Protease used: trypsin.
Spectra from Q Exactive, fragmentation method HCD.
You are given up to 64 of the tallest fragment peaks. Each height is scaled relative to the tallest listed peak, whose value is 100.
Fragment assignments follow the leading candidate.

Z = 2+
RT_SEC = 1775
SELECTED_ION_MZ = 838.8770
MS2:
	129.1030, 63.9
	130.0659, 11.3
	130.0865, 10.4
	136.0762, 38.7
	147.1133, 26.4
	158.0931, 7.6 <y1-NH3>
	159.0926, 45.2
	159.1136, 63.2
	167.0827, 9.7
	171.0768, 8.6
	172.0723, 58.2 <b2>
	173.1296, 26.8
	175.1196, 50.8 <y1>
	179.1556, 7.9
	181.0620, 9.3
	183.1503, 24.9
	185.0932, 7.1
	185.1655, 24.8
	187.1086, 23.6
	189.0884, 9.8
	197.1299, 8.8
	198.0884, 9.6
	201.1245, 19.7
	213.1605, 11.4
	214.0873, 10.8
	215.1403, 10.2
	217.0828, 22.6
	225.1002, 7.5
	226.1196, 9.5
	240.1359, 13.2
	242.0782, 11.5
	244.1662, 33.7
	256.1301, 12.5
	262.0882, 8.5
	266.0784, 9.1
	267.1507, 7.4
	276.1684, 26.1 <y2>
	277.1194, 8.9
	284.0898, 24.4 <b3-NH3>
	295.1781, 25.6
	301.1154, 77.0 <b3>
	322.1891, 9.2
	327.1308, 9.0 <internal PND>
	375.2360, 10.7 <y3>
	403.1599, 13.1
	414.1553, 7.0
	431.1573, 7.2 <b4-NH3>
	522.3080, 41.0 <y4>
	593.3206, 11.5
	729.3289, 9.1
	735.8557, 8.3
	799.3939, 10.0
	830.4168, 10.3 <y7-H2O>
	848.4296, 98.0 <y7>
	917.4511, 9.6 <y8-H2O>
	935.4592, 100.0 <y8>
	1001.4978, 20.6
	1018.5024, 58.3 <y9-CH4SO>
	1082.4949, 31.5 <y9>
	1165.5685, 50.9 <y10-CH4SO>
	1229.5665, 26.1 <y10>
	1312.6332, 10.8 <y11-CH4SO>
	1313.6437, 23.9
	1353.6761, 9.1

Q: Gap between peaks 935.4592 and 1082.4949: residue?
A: It works out to 147.0357, which fits methionine (M) with oxidation (residue mass 147.0354).

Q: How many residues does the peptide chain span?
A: It has 14 residues.

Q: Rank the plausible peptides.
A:
#1 NGEFFM[Oxidation]SPNDFVTR	99%